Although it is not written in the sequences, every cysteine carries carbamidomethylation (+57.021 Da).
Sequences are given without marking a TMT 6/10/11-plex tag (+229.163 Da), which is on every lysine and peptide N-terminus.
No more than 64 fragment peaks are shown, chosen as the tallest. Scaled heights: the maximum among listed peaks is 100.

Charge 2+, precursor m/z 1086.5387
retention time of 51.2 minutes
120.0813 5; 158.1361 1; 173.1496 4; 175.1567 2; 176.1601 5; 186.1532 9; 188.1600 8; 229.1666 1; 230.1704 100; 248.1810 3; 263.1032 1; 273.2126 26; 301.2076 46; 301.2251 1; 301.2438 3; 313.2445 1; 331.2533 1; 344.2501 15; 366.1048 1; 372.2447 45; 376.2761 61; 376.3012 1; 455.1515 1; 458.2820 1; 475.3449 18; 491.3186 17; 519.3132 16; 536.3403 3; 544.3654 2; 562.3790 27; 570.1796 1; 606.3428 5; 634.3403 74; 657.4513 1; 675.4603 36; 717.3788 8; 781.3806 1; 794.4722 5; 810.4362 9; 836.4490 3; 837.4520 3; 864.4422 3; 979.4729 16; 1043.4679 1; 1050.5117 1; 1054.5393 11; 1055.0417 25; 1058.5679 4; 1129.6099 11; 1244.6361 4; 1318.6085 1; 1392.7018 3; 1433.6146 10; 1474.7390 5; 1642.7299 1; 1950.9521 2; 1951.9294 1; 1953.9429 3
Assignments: [(376.2761, "y1 +K"), (475.3449, "y2 +V"), (562.3790, "y3 +S"), (675.4603, "y4 +I"), (1058.5679, "y9"), (1129.6099, "y10 +A"), (1244.6361, "y11 +D"), (301.2076, "b1 +A"), (372.2447, "b2 +A"), (519.3132, "b3 +F"), (634.3403, "b4 +D"), (781.3806, "b5 +M[Oxidation]"), (1043.4679, "b7 +FD"), (544.3654, "y3-18"), (657.4513, "y4-18"), (1474.7390, "y13-64"), (717.3788, "b5-64"), (864.4422, "b6-64"), (979.4729, "b7-64"), (1050.5117, "b8-64"), (1433.6146, "b13-64"), (273.2126, "a1"), (344.2501, "a2"), (491.3186, "a3"), (606.3428, "a4"), (1054.5393, "precursor-64(2+)"), (263.1032, "internal-FD"), (120.0813, "imm F"), (230.1704, "intact tag"), (1055.0417, "precursor-64(2+) iso1")]
Top candidate: AAFDM[Oxidation]FDAD[Dehydrated]GGGDISVK
ID confidence: low
Other candidates: AAFDM[Oxidation]FDADGGGD[Dehydrated]ISVK (low)
Same sequence; the site is what is uncertain.
Protein's organism: Mus musculus | Measured neutral mass: 2171.063 Da

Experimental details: The sample comes from Mus musculus. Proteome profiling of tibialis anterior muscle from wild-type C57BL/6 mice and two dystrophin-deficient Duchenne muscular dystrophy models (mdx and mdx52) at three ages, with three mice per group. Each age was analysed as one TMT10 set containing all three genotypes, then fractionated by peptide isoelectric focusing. Sample conditions: strain: C57BL/6 background; material: tibialis anterior muscle; health: mixed: healthy and Duchenne muscular dystrophy models; time: 80 weeks of age; multiplexed genotypes: wild type, mdx, mdx52 (3 mice each); fraction: IEF fraction 02. Protease: trypsin. Mass spectrometer Q Exactive, fragmentation HCD.